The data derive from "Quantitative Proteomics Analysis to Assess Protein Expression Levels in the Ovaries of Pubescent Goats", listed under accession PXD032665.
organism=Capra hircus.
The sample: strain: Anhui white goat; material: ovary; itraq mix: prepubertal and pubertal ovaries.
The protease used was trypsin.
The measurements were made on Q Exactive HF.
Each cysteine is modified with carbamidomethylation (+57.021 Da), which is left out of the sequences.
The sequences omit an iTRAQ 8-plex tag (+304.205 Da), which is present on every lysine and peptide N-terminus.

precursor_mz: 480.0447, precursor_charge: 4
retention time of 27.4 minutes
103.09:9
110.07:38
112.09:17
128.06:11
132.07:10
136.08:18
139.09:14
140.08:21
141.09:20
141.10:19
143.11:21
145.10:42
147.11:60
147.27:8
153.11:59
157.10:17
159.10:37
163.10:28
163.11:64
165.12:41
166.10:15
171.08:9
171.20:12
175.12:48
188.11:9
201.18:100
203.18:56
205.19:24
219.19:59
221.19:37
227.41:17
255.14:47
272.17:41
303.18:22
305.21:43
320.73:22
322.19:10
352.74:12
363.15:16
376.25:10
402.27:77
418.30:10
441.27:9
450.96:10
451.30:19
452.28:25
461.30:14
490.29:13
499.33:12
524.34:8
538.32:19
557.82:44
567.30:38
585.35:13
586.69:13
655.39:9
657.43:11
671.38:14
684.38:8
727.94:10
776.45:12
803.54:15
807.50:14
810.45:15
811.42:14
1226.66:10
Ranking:
1) FDKDVKPR - almost certain, 99%
Elemental formula: C66[13C]21H145N22[15N]3O22; Calculated mass: 1916.1612 Da; Precursor error: -6.0 ppm; Share of listed intensity explained: 23%; Backbone bonds with an ion: 6 of 7; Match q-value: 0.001; Neutral mass: 1916.150 Da; Order not fixed by the main ion series: K3-D4
Peak identities: 402.27 y4++, 175.12 y1+, 255.14 y2-NH3+, 557.82 b4++, 272.17 y2+, 567.30 b2+, 452.28 b1+, 112.09 imm(R-NH3), 803.54 y4+, 352.74 y3++, 450.96 y6+++